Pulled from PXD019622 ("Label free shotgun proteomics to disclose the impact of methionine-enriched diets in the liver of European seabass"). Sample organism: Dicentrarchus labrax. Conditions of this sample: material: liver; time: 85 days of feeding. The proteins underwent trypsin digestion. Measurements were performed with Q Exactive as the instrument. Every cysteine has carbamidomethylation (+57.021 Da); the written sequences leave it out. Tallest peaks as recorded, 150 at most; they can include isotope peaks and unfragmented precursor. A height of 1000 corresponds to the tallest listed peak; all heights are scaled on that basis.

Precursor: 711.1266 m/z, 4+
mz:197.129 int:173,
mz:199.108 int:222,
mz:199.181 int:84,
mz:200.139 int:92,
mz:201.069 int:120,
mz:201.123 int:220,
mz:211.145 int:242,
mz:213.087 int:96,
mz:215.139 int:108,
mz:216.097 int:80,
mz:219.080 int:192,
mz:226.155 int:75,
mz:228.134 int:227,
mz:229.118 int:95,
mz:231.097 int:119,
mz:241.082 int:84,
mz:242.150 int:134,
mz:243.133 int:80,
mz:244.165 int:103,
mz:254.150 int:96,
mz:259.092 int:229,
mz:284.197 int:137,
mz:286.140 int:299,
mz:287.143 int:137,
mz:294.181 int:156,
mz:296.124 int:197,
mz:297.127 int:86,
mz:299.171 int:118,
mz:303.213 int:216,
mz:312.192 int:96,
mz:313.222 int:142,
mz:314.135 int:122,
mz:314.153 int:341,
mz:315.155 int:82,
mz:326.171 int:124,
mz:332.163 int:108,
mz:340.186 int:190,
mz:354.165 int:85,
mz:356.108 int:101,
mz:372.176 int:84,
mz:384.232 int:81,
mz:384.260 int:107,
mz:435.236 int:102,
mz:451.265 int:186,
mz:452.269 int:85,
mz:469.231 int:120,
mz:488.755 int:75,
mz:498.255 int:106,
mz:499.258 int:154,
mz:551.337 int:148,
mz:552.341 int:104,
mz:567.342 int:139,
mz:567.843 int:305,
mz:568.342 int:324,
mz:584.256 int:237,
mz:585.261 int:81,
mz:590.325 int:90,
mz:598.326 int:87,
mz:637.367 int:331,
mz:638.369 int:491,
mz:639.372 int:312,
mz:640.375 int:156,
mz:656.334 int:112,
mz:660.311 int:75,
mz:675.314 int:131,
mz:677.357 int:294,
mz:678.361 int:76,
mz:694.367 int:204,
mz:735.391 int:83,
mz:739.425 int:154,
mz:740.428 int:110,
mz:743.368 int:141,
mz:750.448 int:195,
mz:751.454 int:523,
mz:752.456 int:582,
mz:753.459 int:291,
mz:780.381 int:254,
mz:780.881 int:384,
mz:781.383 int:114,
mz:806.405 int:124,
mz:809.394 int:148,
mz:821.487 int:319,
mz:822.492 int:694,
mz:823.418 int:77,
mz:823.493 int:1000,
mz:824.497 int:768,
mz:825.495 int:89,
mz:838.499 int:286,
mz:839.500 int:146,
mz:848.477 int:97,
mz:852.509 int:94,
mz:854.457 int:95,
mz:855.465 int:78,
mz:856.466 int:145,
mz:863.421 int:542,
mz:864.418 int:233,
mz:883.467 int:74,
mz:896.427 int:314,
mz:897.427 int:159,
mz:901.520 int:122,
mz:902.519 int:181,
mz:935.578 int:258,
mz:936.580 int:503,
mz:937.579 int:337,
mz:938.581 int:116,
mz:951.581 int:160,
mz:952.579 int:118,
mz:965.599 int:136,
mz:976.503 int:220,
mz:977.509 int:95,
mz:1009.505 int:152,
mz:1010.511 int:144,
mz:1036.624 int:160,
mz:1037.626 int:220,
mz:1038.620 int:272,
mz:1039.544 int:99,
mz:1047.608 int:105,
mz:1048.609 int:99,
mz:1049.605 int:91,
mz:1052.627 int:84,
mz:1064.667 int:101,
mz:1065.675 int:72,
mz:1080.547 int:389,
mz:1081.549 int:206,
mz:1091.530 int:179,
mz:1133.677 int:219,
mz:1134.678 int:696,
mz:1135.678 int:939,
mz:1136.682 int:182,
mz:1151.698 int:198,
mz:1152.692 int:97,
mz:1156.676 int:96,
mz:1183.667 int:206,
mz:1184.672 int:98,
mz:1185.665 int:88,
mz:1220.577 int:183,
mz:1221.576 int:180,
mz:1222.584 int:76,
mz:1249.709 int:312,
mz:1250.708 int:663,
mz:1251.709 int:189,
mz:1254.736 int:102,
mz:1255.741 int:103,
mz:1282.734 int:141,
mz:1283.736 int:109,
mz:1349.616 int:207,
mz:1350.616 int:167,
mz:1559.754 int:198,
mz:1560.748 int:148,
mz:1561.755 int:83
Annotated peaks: 303.213 y2 +KR; 590.325 y5 +TGE; 677.357 y6 +S; 806.405 y7 +E; 863.421 y8 +G; 976.503 y9 +L; 488.755 y9²⁺; 326.171 y9³⁺; 1091.530 y10 +D; 1220.577 y11 +E; 1349.616 y12 +E; 675.314 y12²⁺; 1559.754 y14 +PI; 780.381 y14²⁺; 219.080 b2 +MS; 332.163 b3 +L; 1183.667 b11; 1282.734 b12 +V; 201.069 b2-H2O; 314.153 b3-H2O; 1254.736 a12; 315.155 b3-H2O isotope; 678.361 y6 isotope; 780.881 y14²⁺ isotope; 781.383 y14²⁺ 2nd isotope; 864.418 y8 isotope; 977.509 y9 isotope; 1184.672 b11 isotope; 1185.665 b11 2nd isotope; 1221.576 y11 isotope; 1222.584 y11 2nd isotope; 1255.741 a12 isotope; 1283.736 b12 isotope; 1350.616 y12 isotope; 1560.748 y14 isotope; 1561.755 y14 2nd isotope
Candidate sequences:
- MSLLGLRPMLAVPIEEDLGESTGEKR - 99%
PTMs: none
Chemical formula: C122H209N33O40S2
Calculated monoisotopic mass: 2840.4776 Da
Mass error: -0.1 ppm
Matched intensity: 21%
Source protein: Proline dehydrogenase (PRODH2, E6ZH40)
Location: 119-144
Protein's organism: Dicentrarchus labrax
Measured neutral mass: 2840.477 Da